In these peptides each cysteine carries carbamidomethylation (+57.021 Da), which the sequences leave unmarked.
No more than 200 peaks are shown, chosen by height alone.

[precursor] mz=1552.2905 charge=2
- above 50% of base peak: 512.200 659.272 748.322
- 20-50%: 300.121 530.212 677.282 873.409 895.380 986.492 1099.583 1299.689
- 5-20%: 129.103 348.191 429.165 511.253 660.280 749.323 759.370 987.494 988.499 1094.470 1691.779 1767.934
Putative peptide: (ac)-ADAETFAFQAEINQLLSLIINTFYSNK (confident)
Mass error: +3.7 ppm; Explained intensity: 100%; Backbone bonds with an ion: 16 of 26; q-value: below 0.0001; Residues whose order the peaks leave open: A1-A3, Q9-A10, E11-I12, N13-L15, S17-L18, T22-F23, S25-K27
Fragment matches: 659.27: b6-H2O, 748.32: b7, 512.20: b5-H2O, 677.28: b6, 1299.69: y11, 986.49: y8, 873.41: y7, 530.21: b5, 300.12: b3, 1099.58: y9, 895.38: b8, 348.19: y3, 759.37: y6, 511.25: y4, 1094.47: b10, 987.49: y8 isotope, 749.32: b7 isotope, 429.17: b4, 1767.93: y15, 1691.78: b15, 988.50: y8 2nd isotope, 129.10: y1-H2O, 660.28: b6-H2O isotope

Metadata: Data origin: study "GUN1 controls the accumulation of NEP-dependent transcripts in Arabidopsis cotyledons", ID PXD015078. Sample source (organism): Arabidopsis thaliana. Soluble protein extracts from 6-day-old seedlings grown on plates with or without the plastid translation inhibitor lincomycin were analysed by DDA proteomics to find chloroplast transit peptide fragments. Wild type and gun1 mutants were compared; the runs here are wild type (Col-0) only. Sample details: strain: Col-0; genotype: wild type; material: seedlings (cotyledons); treatment: lincomycin; time: 6 days after sowing; extract: soluble protein fraction. Proteins were subjected to digestion with trypsin. Source instrument: Q Exactive.